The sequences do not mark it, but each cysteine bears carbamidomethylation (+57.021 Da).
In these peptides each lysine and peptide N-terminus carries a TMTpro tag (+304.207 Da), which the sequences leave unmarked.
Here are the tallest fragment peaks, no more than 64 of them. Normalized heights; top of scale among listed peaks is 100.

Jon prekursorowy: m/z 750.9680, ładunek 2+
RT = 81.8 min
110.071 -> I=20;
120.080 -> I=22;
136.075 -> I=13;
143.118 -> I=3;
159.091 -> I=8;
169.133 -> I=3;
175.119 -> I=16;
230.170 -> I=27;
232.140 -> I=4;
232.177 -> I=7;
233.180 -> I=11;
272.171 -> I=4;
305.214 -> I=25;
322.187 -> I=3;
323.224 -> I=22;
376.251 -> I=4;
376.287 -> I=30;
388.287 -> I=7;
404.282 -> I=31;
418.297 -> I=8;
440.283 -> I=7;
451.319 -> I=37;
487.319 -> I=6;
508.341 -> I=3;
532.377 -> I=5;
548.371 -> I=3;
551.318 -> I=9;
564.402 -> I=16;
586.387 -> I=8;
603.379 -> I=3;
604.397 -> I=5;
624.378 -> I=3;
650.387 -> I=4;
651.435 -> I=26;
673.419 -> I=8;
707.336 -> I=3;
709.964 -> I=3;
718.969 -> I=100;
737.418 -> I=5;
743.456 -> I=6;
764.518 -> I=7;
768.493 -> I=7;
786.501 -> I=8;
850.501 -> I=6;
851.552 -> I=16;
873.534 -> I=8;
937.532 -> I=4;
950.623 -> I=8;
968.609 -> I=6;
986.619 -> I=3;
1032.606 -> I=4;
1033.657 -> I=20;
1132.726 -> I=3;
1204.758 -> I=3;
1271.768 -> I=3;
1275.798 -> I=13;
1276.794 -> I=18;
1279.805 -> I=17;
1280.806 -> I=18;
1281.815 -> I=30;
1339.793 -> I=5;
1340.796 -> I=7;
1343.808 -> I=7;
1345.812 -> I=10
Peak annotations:
- 451.32: y1 +K
- 564.40: y2 +L
- 651.44: y3 +S
- 764.52: y4 +I
- 851.55: y5 +S
- 950.62: y6 +V
- 404.28: b1 +V
- 551.32: b2 +M[+15.9949]
- 650.39: b3 +V
- 737.42: b4 +S
- 850.50: b5 +I
- 937.53: b6 +S
- 1033.66: y7-CH4SO
- 487.32: b2-CH4SO
- 586.39: b3-CH4SO
- 673.42: b4-CH4SO
- 786.50: b5-CH4SO
- 873.53: b6-CH4SO
- 986.62: b7-CH4SO
- 1032.61: b7-H2O
- 376.29: a1
- 718.97: parent-CH4SO^2
- 305.21: whole tag
Proposed peptide: VM[+15.9949]VSISLK
Confidence in the match: high
Other possibilities: none found
Modified residues: oxidation on M2
Formula: C55[13C]14H123N11[15N]4O18S
Matched intensity: 52%
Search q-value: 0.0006
Taxon: Homo sapiens

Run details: The sample was obtained from Homo sapiens. Cleaved with trypsin. Fragmentation by HCD; spectra measured on Orbitrap Exploris 480.